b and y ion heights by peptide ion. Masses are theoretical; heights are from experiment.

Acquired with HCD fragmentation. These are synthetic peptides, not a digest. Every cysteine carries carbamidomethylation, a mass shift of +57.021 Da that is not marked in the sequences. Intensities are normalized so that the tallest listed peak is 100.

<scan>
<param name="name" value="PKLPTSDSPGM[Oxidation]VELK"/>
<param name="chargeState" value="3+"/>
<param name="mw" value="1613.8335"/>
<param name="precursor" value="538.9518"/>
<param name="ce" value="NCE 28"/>
<mz>147.113 226.155 260.197 339.239 370.203 395.212 413.719 438.728 462.245 488.308 490.756 496.242 613.808 624.372 635.343 638.808 678.329 692.365 695.350 739.398 759.398 789.417 826.430 876.450 991.477</mz>
<y>14 10 9 7 17 100 29 22 4 6 4 5 6 4 7 7 6 26 12 11 8 62 23 12 4</y>
<ann>"y1" "b2" "y2" "b3" "b7++" "y7++" "b8++" "y8++" "b9++" "y4" "b10++" "y9++" "b12++" "b6" "y5" "y12++" "b13++" "y6" "y13++" "b7" "y14++" "y7" "b8" "y8" "y9"</ann>
</scan>

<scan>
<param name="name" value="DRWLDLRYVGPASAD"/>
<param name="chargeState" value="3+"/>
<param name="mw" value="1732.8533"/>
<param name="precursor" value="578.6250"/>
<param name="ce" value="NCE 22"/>
<mz>134.045 205.082 292.114 460.204 478.259 517.225 559.791 609.325 637.836 638.830 686.326 721.881 765.397 800.915</mz>
<y>30 31 11 2 1 5 2 18 34 7 7 65 100 58</y>
<ann>"y1" "y2" "y3" "y5" "b7++" "y6" "b8++" "b9++" "b10++" "y12++" "b5" "b12++" "b13++" "b14++"</ann>
</scan>

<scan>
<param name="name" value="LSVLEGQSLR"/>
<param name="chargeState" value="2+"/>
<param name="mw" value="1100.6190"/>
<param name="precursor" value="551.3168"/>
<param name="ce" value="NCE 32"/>
<mz>175.119 201.123 288.203 300.192 375.235 401.725 413.276 451.259 494.775 503.294 542.318 560.315 599.340 689.358 727.398 802.442 814.430 901.510 988.542</mz>
<y>24 50 15 28 11 12 4 5 2 7 5 88 2 100 2 91 3 29 26</y>
<ann>"y1" "b2" "y2" "b3" "y3" "y7++" "b4" "y8++" "y9++" "y4" "b5" "y5" "b6" "y6" "b7" "y7" "b8" "y8" "y9"</ann>
</scan>

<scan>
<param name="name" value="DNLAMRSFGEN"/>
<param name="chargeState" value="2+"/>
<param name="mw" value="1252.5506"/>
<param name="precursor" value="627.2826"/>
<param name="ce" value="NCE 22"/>
<mz>133.061 230.077 262.103 319.125 343.161 414.198 456.206 466.193 468.224 496.735 512.748 545.239 553.225 561.256 569.769 701.340 709.326 788.372 840.367 911.404 935.440 992.462 1024.488 1121.504</mz>
<y>64 99 7 27 70 41 2 10 1 2 20 9 13 25 1 19 32 13 73 100 40 14 24 46</y>
<ann>"y1" "b2" "y2" "y3" "b3" "b4" "y8++" "y4" "b8++" "b9++" "y9++" "b5" "y5" "b10++" "y10++" "b6" "y6" "b7" "y7" "y8" "b8" "b9" "y9" "b10"</ann>
</scan>

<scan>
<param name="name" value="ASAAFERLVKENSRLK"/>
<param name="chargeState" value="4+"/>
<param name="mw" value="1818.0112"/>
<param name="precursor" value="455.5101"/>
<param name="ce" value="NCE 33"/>
<mz>147.113 159.076 230.114 252.169 260.197 301.151 309.190 373.711 414.926 416.298 437.759 457.940 487.293 503.330 506.963 530.642 543.835 554.321 583.332 617.373 621.886 686.407 746.416 759.941 795.460 830.978 874.494 874.510 973.579 1086.663</mz>
<y>19 83 15 1 5 1 5 13 3 3 20 3 7 11 35 83 1 100 60 35 10 26 41 67 78 6 22 22 3 1</y>
<ann>"y1" "b2" "b3" "y4++" "y2" "b4" "y5++" "y6++" "y10+++" "y3" "y7++" "y11+++" "y8++" "y4" "y12+++" "y13+++" "y9++" "y14+++" "y15+++" "y5" "y10++" "y11++" "y6" "y12++" "y13++" "y14++" "y15++" "y7" "y8" "y9"</ann>
</scan>

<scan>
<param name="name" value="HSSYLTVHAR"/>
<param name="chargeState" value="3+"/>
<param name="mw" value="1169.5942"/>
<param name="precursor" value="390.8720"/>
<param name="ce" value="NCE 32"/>
<mz>175.119 192.111 225.098 246.156 383.215 475.194 482.283 583.331 588.278 696.415</mz>
<y>89 35 47 41 100 41 43 51 9 24</y>
<ann>"y1" "y3++" "b2" "y2" "y3" "b4" "y4" "y5" "b5" "y6"</ann>
</scan>

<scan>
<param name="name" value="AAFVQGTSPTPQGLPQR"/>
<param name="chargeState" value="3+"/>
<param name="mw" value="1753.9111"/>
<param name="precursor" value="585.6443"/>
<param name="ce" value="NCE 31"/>
<mz>143.081 175.119 200.619 290.150 389.218 398.227 400.230 513.314 570.336 675.346 698.394 795.447 896.495 993.548</mz>
<y>14 33 6 68 15 91 74 7 76 5 39 100 4 11</y>
<ann>"b2" "y1" "y3++" "b3" "b4" "y7++" "y3" "y4" "y5" "b7" "y6" "y7" "y8" "y9"</ann>
</scan>

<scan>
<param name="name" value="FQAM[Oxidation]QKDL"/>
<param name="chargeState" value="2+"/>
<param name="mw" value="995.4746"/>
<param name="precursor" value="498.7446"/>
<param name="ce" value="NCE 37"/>
<mz>132.102 247.129 276.134 325.663 347.171 375.224 433.197 494.207 503.282 650.318 721.355 849.413 865.387</mz>
<y>25 25 100 2 21 83 2 7 26 16 30 3 1</y>
<ann>"y1" "y2" "b2" "y5++" "b3" "y3" "b7++" "b4" "y4" "y5" "y6" "y7" "b7"</ann>
</scan>

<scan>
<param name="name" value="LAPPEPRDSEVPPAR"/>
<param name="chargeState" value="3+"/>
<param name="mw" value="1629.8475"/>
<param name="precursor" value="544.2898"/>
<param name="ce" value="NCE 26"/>
<mz>175.119 185.128 220.634 282.181 343.209 440.262 562.296 626.818 675.344 723.870 755.405 759.389</mz>
<y>2 14 4 1 1 6 17 4 70 100 2 5</y>
<ann>"y1" "b2" "y4++" "b3" "y3" "y4" "y10++" "y11++" "y12++" "y13++" "y7" "y14++"</ann>
</scan>

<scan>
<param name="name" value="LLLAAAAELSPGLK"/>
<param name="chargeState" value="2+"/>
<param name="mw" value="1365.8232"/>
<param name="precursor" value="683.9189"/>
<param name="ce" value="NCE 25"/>
<mz>147.113 227.175 260.197 317.218 340.259 411.297 414.271 443.256 478.774 482.334 501.303 514.293 553.371 570.835 614.387 624.408 627.377 743.430 753.451 814.467 866.535 885.504 953.567 956.541 1027.578 1140.662</mz>
<y>9 100 2 3 56 36 57 2 7 34 48 4 26 26 29 11 5 45 18 88 8 87 9 86 68 47</y>
<ann>"y1" "b2" "y2" "y3" "b3" "b4" "y4" "y9++" "y10++" "b5" "y5" "y11++" "b6" "y12++" "y6" "b7" "y13++" "y7" "b8" "y8" "b9" "y9" "b10" "y10" "y11" "y12"</ann>
</scan>